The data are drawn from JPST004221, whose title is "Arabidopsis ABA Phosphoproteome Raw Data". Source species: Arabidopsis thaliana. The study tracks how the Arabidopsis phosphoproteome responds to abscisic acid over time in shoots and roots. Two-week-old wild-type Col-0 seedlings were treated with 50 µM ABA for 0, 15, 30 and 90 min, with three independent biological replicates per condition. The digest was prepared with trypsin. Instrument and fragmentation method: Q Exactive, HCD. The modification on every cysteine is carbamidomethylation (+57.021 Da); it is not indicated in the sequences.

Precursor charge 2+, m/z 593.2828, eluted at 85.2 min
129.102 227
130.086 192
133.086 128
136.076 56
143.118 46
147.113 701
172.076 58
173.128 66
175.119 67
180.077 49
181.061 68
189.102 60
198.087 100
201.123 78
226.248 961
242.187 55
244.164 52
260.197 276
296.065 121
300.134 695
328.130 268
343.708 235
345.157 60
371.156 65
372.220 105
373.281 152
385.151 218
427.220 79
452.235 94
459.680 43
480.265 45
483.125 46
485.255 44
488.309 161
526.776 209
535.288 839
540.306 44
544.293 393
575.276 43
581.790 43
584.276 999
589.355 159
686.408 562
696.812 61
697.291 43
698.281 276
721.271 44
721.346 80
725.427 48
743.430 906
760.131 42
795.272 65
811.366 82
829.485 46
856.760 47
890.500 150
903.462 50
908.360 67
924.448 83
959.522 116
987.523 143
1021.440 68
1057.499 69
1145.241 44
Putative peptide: QS(+79.97)FGPTDILK
Match probability: 99%
Modifications: phosphorylation on S2 | Precursor error: +2.7 ppm | Observed mass: 1184.551 Da
Peak assignments:
129.102 227 y1-H2O
130.086 192 y1-NH3
133.086 128 none
136.076 56 none
143.118 46 none
147.113 701 y1
172.076 58 none
173.128 66 none
175.119 67 none
180.077 49 none
181.061 68 none
189.102 60 none
198.087 100 b2-H3PO4
201.123 78 none
226.248 961 none
242.187 55 y2-H2O
244.164 52 none
260.197 276 y2
296.065 121 b2
300.134 695 none
328.130 268 none
343.708 235 y6++
345.157 60 b3-H3PO4
371.156 65 int GPTD
372.220 105 y7++
373.281 152 y3
385.151 218 none
427.220 79 int PTDI
452.235 94 none
459.680 43 none
480.265 45 y9-H3PO4++
483.125 46 b4-NH3
485.255 44 none
488.309 161 y4
526.776 209 none
535.288 839 none
540.306 44 int PTDIL
544.293 393 prec-H3PO4++
575.276 43 none
581.790 43 none
584.276 999 prec-H2O++
589.355 159 y5
686.408 562 y6
696.812 61 none
697.291 43 none
698.281 276 none
721.271 44 none
721.346 80 none
725.427 48 y7-H2O
743.430 906 y7
760.131 42 none
795.272 65 b7-H2O
811.366 82 none
829.485 46 none
856.760 47 none
890.500 150 y8
903.462 50 none
908.360 67 b8-H2O
924.448 83 none
959.522 116 y9-H3PO4
987.523 143 none
1021.440 68 b9-H2O
1057.499 69 y9
1145.241 44 none